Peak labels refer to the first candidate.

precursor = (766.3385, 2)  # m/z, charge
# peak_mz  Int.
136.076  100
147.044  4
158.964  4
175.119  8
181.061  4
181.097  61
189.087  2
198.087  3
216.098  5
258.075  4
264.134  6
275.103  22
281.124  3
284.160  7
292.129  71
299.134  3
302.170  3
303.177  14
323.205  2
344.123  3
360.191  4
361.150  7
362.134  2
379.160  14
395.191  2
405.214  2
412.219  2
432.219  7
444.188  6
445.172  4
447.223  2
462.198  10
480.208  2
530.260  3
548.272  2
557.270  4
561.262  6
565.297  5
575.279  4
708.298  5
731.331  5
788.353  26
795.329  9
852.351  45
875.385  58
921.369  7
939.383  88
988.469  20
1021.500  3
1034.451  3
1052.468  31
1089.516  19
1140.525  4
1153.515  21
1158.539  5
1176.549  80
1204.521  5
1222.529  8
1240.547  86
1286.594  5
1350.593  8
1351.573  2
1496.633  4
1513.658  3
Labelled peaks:
y(1)+	175.12
y(2)+	303.18
y(3)+	432.22
y(4)+	561.26
y(5)+	708.30
y(6)+	795.33
y(7)+	852.35
y(8)+	939.38
y(9)+	1052.47
y(10)+	1153.52
y(11)+	1240.55
b(2)+	292.13
b(3)+	379.16
b(4)+	480.21
y(6)-CH4SO+	731.33
y(7)-CH4SO+	788.35
y(8)-CH4SO+	875.39
y(8)-H2O+	921.37
y(9)-CH4SO+	988.47
y(9)-H2O+	1034.45
y(10)-CH4SO+	1089.52
y(11)-CH4SO+	1176.55
y(11)-H2O+	1222.53
y(12)-H2O+	1350.59
y(12)-NH3+	1351.57
b(2)-NH3+	275.10
b(3)-H2O+	361.15
b(3)-NH3+	362.13
b(4)-H2O+	462.20
b(5)-H2O+	575.28
a(2)+	264.13
ST internal	189.09
QS-H2O internal	198.09
QS internal	216.10
STL-H2O internal	284.16
STL internal	302.17
imm. Y	136.08
Best match: YQSTLSGSM[+15.9949]EEQR
Confidence: 0.99
Lower-ranked matches: none close
Modifications: oxidation on M9
Elemental formula: C61H98N18O26S
Calculated mass: 1530.6620 Da
Precursor error: +0.3 ppm
Bond coverage: 11 of 12
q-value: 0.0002
Order not fixed by the main ion series: Y1-Q2

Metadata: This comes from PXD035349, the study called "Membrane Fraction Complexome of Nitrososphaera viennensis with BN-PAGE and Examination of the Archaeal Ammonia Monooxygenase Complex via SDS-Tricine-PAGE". Derived from Nitrososphaera viennensis EN76. Recorded for this sample: strain: EN76; material: membrane fraction; medium: freshwater medium with ammonium chloride and pyruvate; setting: continuous bioreactor culture; extract: n-dodecyl-beta-D-maltoside solubilised membrane proteins, gel bands. Protein cleavage by trypsin. Instrument = Q Exactive HF. Fragments with a clear isotope pattern were recalculated as singly charged ions.